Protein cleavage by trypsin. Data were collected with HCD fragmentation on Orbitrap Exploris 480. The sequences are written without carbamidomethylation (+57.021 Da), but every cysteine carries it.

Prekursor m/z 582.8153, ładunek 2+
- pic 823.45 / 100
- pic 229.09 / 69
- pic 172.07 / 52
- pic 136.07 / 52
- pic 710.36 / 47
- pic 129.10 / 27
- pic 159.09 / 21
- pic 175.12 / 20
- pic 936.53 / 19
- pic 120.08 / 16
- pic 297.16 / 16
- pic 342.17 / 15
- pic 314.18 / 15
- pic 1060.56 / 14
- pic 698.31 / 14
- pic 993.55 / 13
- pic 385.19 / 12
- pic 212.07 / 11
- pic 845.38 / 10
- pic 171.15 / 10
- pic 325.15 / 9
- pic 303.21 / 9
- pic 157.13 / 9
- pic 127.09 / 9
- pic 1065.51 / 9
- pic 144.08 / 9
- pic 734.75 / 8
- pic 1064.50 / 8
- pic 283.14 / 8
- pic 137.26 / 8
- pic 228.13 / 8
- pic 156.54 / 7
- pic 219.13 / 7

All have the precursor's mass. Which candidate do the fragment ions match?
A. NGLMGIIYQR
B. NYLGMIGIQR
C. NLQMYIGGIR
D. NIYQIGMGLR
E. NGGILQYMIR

Candidate E, NGGILQYMIR.

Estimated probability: 0.99
Peaks accounted for: 175.12: y1 +R; 710.36: y5; 823.45: y6 +L; 936.53: y7 +I; 993.55: y8 +G; 172.07: b2 +NG; 229.09: b3 +G; 342.17: b4 +I; 212.07: b3-NH3; 325.15: b4-NH3; 144.08: a2; 314.18: a4; 228.13: int GGI; 136.07: imm. Y